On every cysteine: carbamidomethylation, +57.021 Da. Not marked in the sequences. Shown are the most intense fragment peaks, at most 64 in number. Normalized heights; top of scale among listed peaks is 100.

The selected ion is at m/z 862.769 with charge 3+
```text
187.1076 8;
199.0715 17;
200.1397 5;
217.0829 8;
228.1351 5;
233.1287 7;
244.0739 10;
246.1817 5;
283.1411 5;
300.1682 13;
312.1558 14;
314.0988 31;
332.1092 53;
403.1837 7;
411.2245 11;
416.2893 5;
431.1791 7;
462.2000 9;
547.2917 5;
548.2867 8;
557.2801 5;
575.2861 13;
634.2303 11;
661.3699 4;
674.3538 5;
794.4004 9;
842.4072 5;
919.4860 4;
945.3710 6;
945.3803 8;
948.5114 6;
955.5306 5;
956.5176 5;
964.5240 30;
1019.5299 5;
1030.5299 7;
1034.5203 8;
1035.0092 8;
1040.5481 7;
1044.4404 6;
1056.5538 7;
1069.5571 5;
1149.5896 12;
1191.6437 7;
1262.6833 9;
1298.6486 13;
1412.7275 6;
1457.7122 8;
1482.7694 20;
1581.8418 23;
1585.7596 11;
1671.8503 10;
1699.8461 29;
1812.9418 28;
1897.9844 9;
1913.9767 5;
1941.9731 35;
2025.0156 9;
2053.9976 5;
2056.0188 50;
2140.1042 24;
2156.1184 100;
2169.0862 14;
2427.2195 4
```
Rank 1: DTDVPYSNIVALNEHASVLHYTK (prob. 90%)
Elemental formula: C115H176N30O38
Monoisotopic mass: 2585.2762 Da
Explained intensity: 43%
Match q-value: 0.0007
Fragment matches: y3+ +YTK at 411.2245, y4+ +H at 548.2867, y5+ +L at 661.3699, y11+ at 1298.6486, y13+ +AL at 1482.7694, y14+ +V at 1581.8418, y17++ +SNI at 948.5114, y19+ +PY at 2156.1184, b2+ +DT at 217.0829, b3+ +D at 332.1092, b4+ +V at 431.1791, y19-H2O++ at 1069.5571, b2-H2O+ at 199.0715, b3-H2O+ at 314.0988, a4+ at 403.1837, internal DVP at 312.1558, internal PYSN at 462.2000, internal PYSNI at 575.2861, internal PYSNIV at 674.3538

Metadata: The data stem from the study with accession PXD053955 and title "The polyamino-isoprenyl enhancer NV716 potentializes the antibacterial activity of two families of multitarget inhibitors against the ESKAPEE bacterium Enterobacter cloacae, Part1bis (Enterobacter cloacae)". Material from Enterobacter cloacae was analysed. Sample conditions: strain: ATCC 23355; material: cell lysate; extract: streptavidin enrichment of click-labelled proteins. The digestion used trypsin. Tandem mass spectra were obtained on Q Exactive Plus. Peaks come from MaxQuant's processed lists, in which most multiply charged fragments are given as 1+.